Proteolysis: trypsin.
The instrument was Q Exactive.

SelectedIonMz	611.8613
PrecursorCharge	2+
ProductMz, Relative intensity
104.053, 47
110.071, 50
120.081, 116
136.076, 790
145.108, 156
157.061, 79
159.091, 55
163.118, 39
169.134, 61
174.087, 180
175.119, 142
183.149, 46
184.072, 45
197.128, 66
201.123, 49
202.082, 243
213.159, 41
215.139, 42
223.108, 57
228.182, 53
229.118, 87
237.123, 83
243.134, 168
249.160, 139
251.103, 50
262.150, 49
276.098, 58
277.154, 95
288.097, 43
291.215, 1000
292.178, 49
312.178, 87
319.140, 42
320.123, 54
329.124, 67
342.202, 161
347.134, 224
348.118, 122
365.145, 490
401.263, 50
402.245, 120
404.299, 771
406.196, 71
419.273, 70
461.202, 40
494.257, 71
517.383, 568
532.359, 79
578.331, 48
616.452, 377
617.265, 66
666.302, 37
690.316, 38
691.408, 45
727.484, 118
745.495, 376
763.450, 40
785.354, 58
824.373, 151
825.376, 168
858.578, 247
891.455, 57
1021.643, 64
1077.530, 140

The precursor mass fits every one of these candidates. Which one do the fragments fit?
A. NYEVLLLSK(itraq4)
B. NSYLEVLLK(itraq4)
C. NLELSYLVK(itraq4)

Answer B: NSYLEVLLK(itraq4). b and y ions that find a matching peak: 1 for A, 9 for B and 1 for C.

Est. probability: 99%
Ion assignments:
mz,ion
291.215,y1+ +K(itraq4)
404.299,y2+ +L
517.383,y3+ +L
616.452,y4+ +V
745.495,y5+ +E
858.578,y6+ +L
1021.643,y7+ +Y
202.082,b2+ +NS
365.145,b3+ +Y
727.484,y5-H2O+
184.072,b2-H2O+
347.134,b3-H2O+
348.118,b3-NH3+
461.202,b4-NH3+
174.087,a2+
201.123,EV-CO internal
213.159,VL internal
215.139,LE-CO internal
223.108,SY-CO internal
229.118,EV internal
243.134,LE internal
249.160,YL-CO internal
251.103,SY internal
277.154,YL internal
342.202,LEV internal
406.196,YLE internal
136.076,imm. Y
145.108,tag ion